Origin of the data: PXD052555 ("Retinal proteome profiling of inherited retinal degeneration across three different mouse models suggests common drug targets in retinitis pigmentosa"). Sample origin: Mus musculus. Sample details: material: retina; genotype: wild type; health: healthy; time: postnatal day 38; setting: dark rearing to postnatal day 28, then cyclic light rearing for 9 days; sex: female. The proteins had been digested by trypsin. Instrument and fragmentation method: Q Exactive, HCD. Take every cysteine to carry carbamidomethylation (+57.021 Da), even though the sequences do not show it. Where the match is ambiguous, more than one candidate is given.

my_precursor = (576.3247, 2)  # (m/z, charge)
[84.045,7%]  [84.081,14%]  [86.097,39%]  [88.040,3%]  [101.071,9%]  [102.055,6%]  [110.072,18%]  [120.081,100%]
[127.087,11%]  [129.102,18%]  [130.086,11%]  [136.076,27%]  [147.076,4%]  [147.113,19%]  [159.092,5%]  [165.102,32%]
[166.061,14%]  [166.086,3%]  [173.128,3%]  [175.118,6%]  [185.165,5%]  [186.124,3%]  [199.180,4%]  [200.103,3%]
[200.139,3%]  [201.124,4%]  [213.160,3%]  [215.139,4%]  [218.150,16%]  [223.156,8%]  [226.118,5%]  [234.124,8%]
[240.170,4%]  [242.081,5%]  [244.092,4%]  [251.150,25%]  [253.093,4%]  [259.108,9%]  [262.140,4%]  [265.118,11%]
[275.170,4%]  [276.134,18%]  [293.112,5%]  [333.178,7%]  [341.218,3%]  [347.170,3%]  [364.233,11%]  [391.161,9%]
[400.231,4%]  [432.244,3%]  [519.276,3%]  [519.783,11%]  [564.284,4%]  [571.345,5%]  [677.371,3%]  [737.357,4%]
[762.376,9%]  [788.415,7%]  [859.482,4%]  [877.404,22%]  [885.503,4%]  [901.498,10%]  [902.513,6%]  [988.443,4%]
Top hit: IHLLQGDLDK, firm, 98%
PTMs: none
Calculated monoisotopic mass: 1150.6346 Da
Intensity explained: 33%
Backbone bonds with an ion: 5 of 9
From protein: BBSome complex member BBS4 (Bbs4, Q8C1Z7)
Location: 177-186
Protein's organism: Mus musculus
Measured neutral mass: 1150.635 Da
Order taken from the database: L4-L8
Peak labels: y1 147.11, y2 262.14, y7 788.42, y8 901.50, y9^2 519.78, b2 251.15, b3 364.23, y1-H2O 129.10, y1-NH3 130.09, a2 223.16, imm(Q-NH3) 84.05, imm(K-NH3) 84.08, imm(L/I) 86.10, imm(D) 88.04, imm(Q) 101.07, imm(H) 110.07
Looks chimeric with: FQDWGSVDAK, 2+, precursor 576.77. Ions: y2 218.15, b2 276.13, y3 333.18, b3 391.16, y4 432.24, y5 519.28, y7 762.38, y8 877.40